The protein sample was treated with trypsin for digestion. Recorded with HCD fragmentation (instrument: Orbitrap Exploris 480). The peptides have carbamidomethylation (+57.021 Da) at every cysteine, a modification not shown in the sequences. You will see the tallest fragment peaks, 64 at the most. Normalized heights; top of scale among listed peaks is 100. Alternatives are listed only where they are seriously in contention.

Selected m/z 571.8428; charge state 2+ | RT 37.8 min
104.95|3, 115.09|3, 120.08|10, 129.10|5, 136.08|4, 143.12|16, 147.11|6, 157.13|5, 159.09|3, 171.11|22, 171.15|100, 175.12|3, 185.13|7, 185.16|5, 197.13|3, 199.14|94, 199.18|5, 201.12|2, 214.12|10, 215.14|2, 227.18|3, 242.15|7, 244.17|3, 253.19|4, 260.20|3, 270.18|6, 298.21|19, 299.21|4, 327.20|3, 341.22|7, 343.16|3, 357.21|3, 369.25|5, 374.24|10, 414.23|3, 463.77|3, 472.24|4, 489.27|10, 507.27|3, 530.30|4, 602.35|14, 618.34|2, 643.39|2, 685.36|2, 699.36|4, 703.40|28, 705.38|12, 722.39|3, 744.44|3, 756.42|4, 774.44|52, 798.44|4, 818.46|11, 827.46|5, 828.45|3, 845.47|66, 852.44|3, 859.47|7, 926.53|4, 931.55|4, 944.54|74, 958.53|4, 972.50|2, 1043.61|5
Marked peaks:
147.11	y1 +K
260.20	y2 +L
374.24	y3 +N
489.27	y4 +D
602.35	y5 +L
703.40	y6 +T
774.44	y7 +A
845.47	y8 +A
944.54	y9 +V
1043.61	y10 +V
199.14	b2 +VV
298.21	b3 +V
369.25	b4 +A
129.10	y1-H2O
357.21	y3-NH3
472.24	y4-NH3
756.42	y7-H2O
827.46	y8-H2O
828.45	y8-NH3
414.23	y8-H2O 2+
926.53	y9-H2O
463.77	y9-H2O 2+
171.15	a2
143.12	internal VA-CO
171.11	internal VA
197.13	internal TL-H2O
215.14	internal TL
242.15	internal VAA
270.18	internal VVA
341.22	internal VVAA
343.16	internal LDN
Rank 1: VVVAATLDNLK, probability 0.99
Formula: C51H91N13O16; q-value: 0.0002; Observed mass: 1141.671 Da; Residues whose order the peaks leave open: none